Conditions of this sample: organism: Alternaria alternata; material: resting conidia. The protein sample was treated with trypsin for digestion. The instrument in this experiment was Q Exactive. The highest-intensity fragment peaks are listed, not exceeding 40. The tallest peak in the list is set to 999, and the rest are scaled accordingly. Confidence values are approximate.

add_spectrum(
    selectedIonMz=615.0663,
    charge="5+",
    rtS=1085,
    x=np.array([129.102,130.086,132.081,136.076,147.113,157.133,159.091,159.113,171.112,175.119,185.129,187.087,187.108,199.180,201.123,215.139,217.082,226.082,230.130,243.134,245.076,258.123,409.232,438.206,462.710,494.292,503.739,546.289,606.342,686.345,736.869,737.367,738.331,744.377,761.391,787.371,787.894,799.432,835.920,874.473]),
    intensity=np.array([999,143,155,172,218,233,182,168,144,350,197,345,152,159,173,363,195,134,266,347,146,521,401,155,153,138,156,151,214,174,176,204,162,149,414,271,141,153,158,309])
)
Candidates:
#1 LAVDQNASSAIDENDYDEDHGEHHPHR, probability 60%
Marked peaks:
y1	175.119
y3	409.232
y4	546.289
y8(2+)	503.739
b2	185.129
a2	157.133
immonium Y	136.076